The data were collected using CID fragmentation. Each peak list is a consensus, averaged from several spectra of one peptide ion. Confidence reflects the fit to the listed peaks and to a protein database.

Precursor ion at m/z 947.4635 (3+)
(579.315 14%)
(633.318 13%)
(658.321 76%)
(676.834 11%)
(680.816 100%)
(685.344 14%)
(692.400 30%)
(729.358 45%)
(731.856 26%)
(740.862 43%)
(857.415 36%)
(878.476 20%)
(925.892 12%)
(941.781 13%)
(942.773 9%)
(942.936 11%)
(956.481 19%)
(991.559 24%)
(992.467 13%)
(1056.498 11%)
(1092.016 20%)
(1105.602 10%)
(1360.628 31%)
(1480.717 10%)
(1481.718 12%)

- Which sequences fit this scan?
  1) ALHSGIIWINC(cam)SQPC(cam)FVQAPWGGNK: 99%

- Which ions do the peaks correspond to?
  - y(12) 2+, 680.816
- y(6), 658.321
- y(7), 729.358
- b(13) 2+, 740.862
- y(8), 857.415
- y(12), 1360.628
- b(7), 692.400
- b(13)-H2O 2+, 731.856
- b(9), 991.559
- b(19) 2+, 1092.016
- b(8), 878.476
- y(9), 956.481
- b(6), 579.315
- b(11) 2+, 633.318
- b(17) 2+, 992.467
- prec-NH3 3+, 941.781
- b(13) isotope, 1481.718
- b(18) 2+, 1056.498
- b(12) 2+, 676.834
- b(16) 2+, 942.936
- b(10), 1105.602
- b(13), 1480.717

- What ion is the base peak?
  The ion observed at m/z 680.816 is y(12) 2+. It represents the last 12 residues (PCFVQAPWGGNK), charge 2+.